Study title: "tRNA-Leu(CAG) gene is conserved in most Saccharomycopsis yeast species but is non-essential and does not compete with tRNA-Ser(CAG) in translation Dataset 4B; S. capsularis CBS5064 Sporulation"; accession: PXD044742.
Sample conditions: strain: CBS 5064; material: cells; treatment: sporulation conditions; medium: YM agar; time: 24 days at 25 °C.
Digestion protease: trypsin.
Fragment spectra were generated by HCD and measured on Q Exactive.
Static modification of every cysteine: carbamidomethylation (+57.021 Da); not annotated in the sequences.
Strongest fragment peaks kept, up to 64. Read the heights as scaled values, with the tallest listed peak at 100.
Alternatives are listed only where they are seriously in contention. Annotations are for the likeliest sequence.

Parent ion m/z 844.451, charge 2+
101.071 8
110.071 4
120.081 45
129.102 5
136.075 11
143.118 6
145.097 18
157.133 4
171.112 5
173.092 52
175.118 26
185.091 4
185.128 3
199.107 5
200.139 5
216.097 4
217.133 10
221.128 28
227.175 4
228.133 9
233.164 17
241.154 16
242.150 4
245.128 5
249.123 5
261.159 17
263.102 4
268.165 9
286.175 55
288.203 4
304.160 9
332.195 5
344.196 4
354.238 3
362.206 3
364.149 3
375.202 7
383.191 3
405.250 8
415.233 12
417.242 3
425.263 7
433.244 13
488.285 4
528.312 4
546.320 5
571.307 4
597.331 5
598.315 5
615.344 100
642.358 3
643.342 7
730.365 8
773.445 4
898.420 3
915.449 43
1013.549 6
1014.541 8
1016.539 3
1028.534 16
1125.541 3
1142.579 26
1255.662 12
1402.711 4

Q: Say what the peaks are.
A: 175.118 -> y1 +R; 304.160 -> y2 +E; 417.242 -> y3 +I; 615.344 -> y5 +PT; 730.365 -> y6 +D; 915.449 -> y8 +AN; 1028.534 -> y9 +L; 1142.579 -> y10 +N; 1255.662 -> y11 +L; 1402.711 -> y12 +F; 173.092 -> b2 +TA; 286.175 -> b3 +L; 433.244 -> b4 +F; 546.320 -> b5 +L; 773.445 -> b7 +NL; 597.331 -> y5-H2O; 598.315 -> y5-NH3; 898.420 -> y8-NH3; 1125.541 -> y10-NH3; 268.165 -> b3-H2O; 415.233 -> b4-H2O; 528.312 -> b5-H2O; 642.358 -> b6-H2O; 643.342 -> b6-NH3; 145.097 -> a2; 405.250 -> a4; 157.133 -> internal AL-CO; 171.112 -> internal PT-CO; 185.128 -> internal AL; 199.107 -> internal PT; 200.139 -> internal LN-CO; 228.133 -> internal LN; 233.164 -> internal LF-CO; 261.159 -> internal LF; 332.195 -> internal ALF; 375.202 -> internal FLN; 488.285 -> internal LFLN; 120.081 -> F immonium

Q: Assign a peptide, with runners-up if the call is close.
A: TALFLNLANDPTIER, probability 99%

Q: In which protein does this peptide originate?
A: Vacuolar proton pump subunit B (DASC09_032800, A0AAV5QN39, Saccharomycopsis crataegensis), residues 240 to 254.

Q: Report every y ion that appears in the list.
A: y1, y2, y3, y5, y6, y8, y9, y10, y11 and y12.

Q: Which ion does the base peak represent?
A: m/z 615.344 = y5; the last 5 residues (PTIER), charge 1+.

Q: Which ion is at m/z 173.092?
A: The peak at m/z 173.092 is assigned to b2, which represents the first 2 residues (TA), charge 1+.